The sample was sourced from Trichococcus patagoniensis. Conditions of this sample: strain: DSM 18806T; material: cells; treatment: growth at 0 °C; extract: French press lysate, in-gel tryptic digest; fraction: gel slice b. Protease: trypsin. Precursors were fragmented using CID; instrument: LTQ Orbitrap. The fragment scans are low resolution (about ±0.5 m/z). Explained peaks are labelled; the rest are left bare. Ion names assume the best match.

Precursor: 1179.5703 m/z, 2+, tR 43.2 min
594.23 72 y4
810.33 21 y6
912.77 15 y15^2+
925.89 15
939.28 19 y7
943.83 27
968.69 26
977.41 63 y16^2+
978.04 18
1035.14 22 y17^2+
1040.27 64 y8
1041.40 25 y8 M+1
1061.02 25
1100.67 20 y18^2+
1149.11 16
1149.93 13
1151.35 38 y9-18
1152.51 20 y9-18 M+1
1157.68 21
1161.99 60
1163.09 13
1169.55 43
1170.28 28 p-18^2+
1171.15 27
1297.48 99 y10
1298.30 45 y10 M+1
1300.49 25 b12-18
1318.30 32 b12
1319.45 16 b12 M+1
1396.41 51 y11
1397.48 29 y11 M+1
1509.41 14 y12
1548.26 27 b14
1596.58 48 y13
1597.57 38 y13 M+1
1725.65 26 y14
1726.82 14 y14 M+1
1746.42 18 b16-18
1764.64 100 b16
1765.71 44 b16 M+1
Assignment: SAMDEVESLVKETETDKYQR - firm, 99%
Mods: none
Mass error: +8.6 ppm
Backbone bonds with an ion: 13 of 19
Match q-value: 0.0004
Observed mass: 2357.126 Da
Order not shown by the fragments: S1-A2, K11-E12, T15-D16, K17-R20